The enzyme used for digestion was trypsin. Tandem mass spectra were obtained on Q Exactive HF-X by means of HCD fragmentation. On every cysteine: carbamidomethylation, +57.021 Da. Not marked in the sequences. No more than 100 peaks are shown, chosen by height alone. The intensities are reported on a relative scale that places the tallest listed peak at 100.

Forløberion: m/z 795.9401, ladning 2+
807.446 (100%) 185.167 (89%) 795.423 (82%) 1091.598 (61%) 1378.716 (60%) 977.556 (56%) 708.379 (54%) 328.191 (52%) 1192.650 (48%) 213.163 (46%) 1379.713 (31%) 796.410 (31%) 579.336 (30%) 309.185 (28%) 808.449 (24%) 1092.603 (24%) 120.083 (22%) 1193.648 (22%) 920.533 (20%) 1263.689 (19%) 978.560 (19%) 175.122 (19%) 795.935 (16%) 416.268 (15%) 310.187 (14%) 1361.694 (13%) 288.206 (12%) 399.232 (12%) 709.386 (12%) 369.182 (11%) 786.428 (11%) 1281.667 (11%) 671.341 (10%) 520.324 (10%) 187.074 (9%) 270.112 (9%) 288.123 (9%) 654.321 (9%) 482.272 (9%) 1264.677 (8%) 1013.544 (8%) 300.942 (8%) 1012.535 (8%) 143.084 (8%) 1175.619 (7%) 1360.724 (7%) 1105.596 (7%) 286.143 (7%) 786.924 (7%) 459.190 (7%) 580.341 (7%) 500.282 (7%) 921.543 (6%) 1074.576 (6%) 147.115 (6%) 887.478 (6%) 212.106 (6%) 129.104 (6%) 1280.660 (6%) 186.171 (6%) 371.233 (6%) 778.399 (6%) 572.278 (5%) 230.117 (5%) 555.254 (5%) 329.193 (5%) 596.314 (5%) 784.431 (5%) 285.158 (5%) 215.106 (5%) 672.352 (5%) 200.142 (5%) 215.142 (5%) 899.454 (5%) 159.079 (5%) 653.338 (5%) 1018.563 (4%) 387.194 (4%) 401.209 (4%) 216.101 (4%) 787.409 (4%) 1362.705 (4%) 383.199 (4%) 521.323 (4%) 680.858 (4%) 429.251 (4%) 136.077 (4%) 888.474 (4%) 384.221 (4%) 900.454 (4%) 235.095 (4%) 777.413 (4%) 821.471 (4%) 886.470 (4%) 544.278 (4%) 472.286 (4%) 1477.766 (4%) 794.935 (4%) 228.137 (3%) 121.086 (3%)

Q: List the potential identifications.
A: IVDATNGIVEYQLR (0.99)

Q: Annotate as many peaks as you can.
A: imm. Y at 136.077, int(DA-CO) at 159.079, y1 at 175.122, a2 at 185.167, a2 isotope at 186.171, int(DA) at 187.074, b2 at 213.163, int(VD) at 215.106, int(TN) at 216.101, int(DAT-H2O) at 270.112, int(NGI) at 285.158, int(VDA) at 286.143, int(DAT) at 288.123, y2 at 288.206, b3 at 328.191, b3 isotope at 329.193, a4 at 371.233, int(VDAT) at 387.194, b4 at 399.232, y3 at 416.268, a5 at 472.286, b5-H2O at 482.272, b5 at 500.282, y4 at 579.336, y4 isotope at 580.341, b6-H2O at 596.314, b7-H2O at 653.338, b7-NH3 at 654.321, b7 at 671.341, y12-H2O^2 at 680.858, y5 at 708.379, y5 isotope at 709.386, b8 at 784.431, p^2 at 795.935, y6 at 807.446, y6 isotope at 808.449, y7 at 920.533, y7 isotope at 921.543, y8 at 977.556, y8 isotope at 978.560, y9-NH3 at 1074.576, y9 at 1091.598, y9 isotope at 1092.603, y10-NH3 at 1175.619, y10 at 1192.650, y10 isotope at 1193.648, y11 at 1263.689, y12-NH3 at 1361.694, y12-NH3 isotope at 1362.705, y12 at 1378.716, y12 isotope at 1379.713